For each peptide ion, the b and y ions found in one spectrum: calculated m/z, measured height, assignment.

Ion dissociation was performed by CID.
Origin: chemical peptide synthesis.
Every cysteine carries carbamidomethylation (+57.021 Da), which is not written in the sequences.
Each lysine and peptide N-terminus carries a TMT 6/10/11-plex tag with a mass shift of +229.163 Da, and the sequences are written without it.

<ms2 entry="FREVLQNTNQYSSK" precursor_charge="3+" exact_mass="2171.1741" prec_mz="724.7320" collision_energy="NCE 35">
<mz>267.173 331.695 376.276 377.239 381.229 437.771 463.308 501.800 533.340 550.340 558.822 609.346 649.831 662.382 666.367 706.373 713.403 730.396 761.451 811.928 841.462 855.444 874.535 898.960 955.505 1002.593 1056.552 1116.636 1170.595 1217.684 1298.654 1331.727 1459.786 1510.806</mz>
<h>2 5 13 4 3 5 23 14 2 75 21 13 3 3 48 2 100 38 5 22 16 7 9 5 13 10 5 5 4 4 1 5 1 1</h>
<assignment>"b_2^2" "b_3^2" "y_1" "b_1" "b_4^2" "b_5^2" "y_2" "b_6^2" "b_2" "y_3" "b_7^2" "b_8^2" "y_9^2" "b_3" "b_9^2" "y_10^2" "y_4" "b_10^2" "b_4" "b_11^2" "y_5" "b_12^2" "b_5" "b_13^2" "y_6" "b_6" "y_7" "b_7" "y_8" "b_8" "y_9" "b_9" "b_10" "y_11"</assignment>
</ms2>

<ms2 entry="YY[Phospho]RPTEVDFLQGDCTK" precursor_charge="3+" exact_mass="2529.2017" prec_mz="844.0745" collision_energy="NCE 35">
<mz>376.276 393.234 396.686 445.212 469.234 477.323 525.776 560.257 599.310 609.792 636.263 637.354 656.824 667.305 706.358 740.839 752.381 770.879 792.364 797.381 809.402 821.403 861.411 869.930 889.417 889.921 937.461 947.980 990.465 1027.450 1050.545 1069.495 1077.974 1119.507 1197.614 1218.576 1312.641 1333.603 1411.709 1480.671 1593.755</mz>
<h>39 2 3 2 2 9 2 14 3 13 4 48 5 100 3 40 13 6 13 37 60 19 34 3 3 8 23 67 3 10 11 10 6 4 44 3 14 6 3 2 3</h>
<assignment>"y_1" "b_1" "b_3^2" "b_4^2" "y_6^2" "y_2" "y_7^2" "b_6^2" "y_8^2" "b_7^2" "b_2" "y_3" "y_9^2" "b_8^2" "y_10^2" "b_9^2" "y_4" "y_11^2" "b_3" "b_10^2" "y_5" "y_12^2" "b_11^2" "y_13^2" "b_4" "b_12^2" "y_6" "y_14^2" "b_5" "b_14^2" "y_7" "y_15^2" "b_15^2" "b_6" "y_8" "b_7" "y_9" "b_8" "y_10" "b_9" "b_10"</assignment>
</ms2>

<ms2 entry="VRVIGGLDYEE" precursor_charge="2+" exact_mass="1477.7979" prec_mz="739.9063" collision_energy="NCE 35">
<mz>406.271 462.813 520.327 601.858 666.380 697.492 754.514 811.535 924.619 1039.646 1150.574 1202.709 1331.752</mz>
<h>1 3 100 15 51 4 1 1 3 7 2 4 1</h>
<assignment>"b_6^2" "b_7^2" "b_8^2" "b_9^2" "b_10^2" "b_4" "b_5" "b_6" "b_7" "b_8" "y_10" "b_9" "b_10"</assignment>
</ms2>

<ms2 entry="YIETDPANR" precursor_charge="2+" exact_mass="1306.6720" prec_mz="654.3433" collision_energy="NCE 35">
<mz>393.234 457.252 458.230 506.318 635.360 673.326 802.369 851.435 915.453 1133.568</mz>
<h>2 94 7 2 3 1 1 100 2 1</h>
<assignment>"b_1" "y_4" "y_8^2" "b_2" "b_3" "y_6" "y_7" "b_5" "y_8" "b_8"</assignment>
</ms2>

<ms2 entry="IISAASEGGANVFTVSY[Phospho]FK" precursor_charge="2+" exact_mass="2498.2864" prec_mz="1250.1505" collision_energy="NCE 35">
<mz>376.276 456.338 523.344 543.370 614.407 685.445 766.374 771.384 772.477 853.406 901.519 952.474 958.541 978.969 1015.562 1022.485 1053.522 1079.027 1086.599 1200.642 1299.711 1413.702 1446.779 1484.739 1541.760 1547.827 1598.782 1646.895 1727.824 1733.927 1814.856 1885.893 1956.931</mz>
<h>6 6 4 5 6 14 4 1 9 28 17 10 7 3 6 2 16 3 14 100 28 9 13 4 5 7 16 6 2 5 8 4 3</h>
<assignment>"y_1" "b_2" "y_2" "b_3" "b_4" "b_5" "y_3" "y_11^2" "b_6" "y_4" "b_7" "y_5" "b_8" "y_16^2" "b_9" "y_17^2" "y_6" "y_18^2" "b_10" "b_11" "b_12" "y_9" "b_13" "y_10" "y_11" "b_14" "y_12" "b_15" "y_13" "b_16" "y_14" "y_15" "y_16"</assignment>
</ms2>